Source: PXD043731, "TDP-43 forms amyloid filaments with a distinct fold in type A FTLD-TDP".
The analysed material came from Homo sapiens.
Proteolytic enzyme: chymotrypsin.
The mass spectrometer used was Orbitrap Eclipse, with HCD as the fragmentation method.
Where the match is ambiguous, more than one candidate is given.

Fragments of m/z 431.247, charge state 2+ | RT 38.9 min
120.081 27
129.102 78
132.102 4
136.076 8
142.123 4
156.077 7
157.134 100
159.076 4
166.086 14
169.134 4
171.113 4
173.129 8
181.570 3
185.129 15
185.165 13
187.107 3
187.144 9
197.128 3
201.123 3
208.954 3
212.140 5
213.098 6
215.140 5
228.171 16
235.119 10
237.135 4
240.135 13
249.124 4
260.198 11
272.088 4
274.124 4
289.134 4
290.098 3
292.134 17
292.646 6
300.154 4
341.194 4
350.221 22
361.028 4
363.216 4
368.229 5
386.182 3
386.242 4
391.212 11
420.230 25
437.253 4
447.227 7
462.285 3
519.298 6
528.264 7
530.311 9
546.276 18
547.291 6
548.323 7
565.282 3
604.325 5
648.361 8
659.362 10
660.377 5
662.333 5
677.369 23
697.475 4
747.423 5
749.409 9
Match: AIGTVKC[Carbamidomethyl]L (favoured); else ALEKC[Carbamidomethyl]LK (outside chance)
The fragments do not clearly separate these candidates.
Neutral mass: 860.479 Da
Annotation for the leading candidate:
- 132.10: y1
- 157.13: a2
- 185.13: b2
- 274.12: y2-18
- 292.13: y2
- 386.24: internal-GTVK
- 420.23: y3
- 519.30: y4
- 659.36: y6-18
- 677.37: y6